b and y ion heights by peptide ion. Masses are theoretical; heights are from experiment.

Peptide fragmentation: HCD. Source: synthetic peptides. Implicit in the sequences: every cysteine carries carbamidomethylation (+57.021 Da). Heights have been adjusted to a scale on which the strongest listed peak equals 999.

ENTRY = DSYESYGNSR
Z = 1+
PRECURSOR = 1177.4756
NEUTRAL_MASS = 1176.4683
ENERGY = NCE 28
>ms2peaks
175.119 (120) (y1), 262.151 (86) (y2), 366.130 (15) (b3), 376.194 (15) (y3), 433.215 (45) (y4)
495.172 (36) (b4), 582.204 (30) (b5), 596.279 (43) (y5), 683.311 (362) (y6), 745.268 (12) (b6)
802.289 (24) (b7), 975.417 (35) (y8), 1003.364 (13) (b9), 1062.449 (999) (y9)

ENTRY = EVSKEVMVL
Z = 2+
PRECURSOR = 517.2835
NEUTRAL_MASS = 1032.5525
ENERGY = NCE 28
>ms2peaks
132.102 (999) (y1), 231.170 (237) (y2), 402.202 (76) (b7^2), 672.356 (105) (b6), 803.397 (503) (b7)
805.449 (329) (y7), 902.465 (191) (b8)

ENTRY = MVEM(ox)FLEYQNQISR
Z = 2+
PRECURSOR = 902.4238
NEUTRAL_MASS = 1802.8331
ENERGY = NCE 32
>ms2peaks
175.119 (144) (y1), 231.116 (350) (b2), 262.151 (318) (y2), 360.159 (371) (b3), 375.235 (183) (y3)
503.294 (114) (y4), 507.194 (218) (b4), 575.796 (8) (y9^2), 617.337 (335) (y5), 654.263 (79) (b5)
745.395 (425) (y6), 767.347 (48) (b6), 787.369 (9) (y12^2), 896.389 (26) (b7), 908.458 (929) (y7)
1037.501 (999) (y8), 1059.453 (11) (b8), 1150.585 (684) (y9), 1297.654 (508) (y10), 1444.689 (63) (y11)
1573.732 (54) (y12)